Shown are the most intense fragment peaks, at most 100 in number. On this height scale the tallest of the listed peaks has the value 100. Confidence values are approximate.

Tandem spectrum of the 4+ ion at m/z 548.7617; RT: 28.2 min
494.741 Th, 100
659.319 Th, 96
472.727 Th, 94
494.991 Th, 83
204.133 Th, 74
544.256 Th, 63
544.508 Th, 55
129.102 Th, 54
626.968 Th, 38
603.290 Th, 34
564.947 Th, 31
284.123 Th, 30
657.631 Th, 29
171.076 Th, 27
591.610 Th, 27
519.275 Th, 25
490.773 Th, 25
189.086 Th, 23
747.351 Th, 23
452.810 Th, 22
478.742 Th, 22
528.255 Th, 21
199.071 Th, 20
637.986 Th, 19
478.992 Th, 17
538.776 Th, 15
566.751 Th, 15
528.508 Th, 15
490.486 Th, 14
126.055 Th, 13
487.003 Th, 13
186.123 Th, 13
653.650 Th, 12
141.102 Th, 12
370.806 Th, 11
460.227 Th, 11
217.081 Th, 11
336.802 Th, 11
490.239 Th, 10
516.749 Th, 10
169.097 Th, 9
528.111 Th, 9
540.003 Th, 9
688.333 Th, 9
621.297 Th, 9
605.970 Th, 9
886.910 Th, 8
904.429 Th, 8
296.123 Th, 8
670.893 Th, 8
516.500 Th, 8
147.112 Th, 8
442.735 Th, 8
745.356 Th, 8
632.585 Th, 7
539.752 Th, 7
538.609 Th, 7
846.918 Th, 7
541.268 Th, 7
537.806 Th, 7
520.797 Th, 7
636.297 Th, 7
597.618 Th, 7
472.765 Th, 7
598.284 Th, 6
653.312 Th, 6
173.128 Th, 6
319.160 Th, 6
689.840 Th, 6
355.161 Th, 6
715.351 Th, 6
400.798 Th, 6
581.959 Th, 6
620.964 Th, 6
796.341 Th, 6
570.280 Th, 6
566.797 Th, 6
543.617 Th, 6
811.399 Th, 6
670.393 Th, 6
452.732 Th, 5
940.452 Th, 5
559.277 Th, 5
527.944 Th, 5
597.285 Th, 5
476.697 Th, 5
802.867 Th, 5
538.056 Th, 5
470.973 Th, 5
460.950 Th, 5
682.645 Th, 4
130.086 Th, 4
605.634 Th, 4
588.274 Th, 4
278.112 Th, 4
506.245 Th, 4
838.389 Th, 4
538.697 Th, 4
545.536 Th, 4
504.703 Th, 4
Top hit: ESPADAKDAARDM[Oxidation]NGKSLDGK
Match confidence: high, 99%
Modifications: oxidation on M13 | Monoisotopic mass: 2191.0175 Da | Error: +0.1 ppm | Bonds covered: 12 of 20 | Neutral mass: 2191.018 Da
What each peak is:
129.102 → y1-H2O
130.086 → y1-NH3
147.112 → y1
186.123 → y2-H2O
189.086 → a2
199.071 → b2-H2O
204.133 → y2
217.081 → b2
284.123 → internal PAD
296.123 → b3-H2O
319.160 → y3
355.161 → internal PADA
460.227 → y13^3
494.741 → y19^4
494.991 → y19^4+i
516.500 → y20^4
516.749 → y20^4+i
519.275 → y5
541.268 → y15^3
544.256 → precursor-H2O^4
544.508 → precursor-NH3^4
564.947 → y16^3
598.284 → internal PADAKD
603.290 → y17^3
626.968 → y18^3
659.319 → y19^3
682.645 → b20^3
688.333 → y20^3
689.840 → y13^2
715.351 → y14-CH4SO^2
747.351 → y14^2
796.341 → b8-H2O
811.399 → y15^2
846.918 → y16^2
904.429 → y17^2

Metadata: The sample comes from Homo sapiens. Sample details: material: tumor tissue; clinical group: clear cell renal cell carcinoma; extract: HLA class II peptides (Tü39 and L243 immunoprecipitation). The workflow contained no protease digestion step. MS instrument: LTQ Orbitrap | fragmentation: HCD.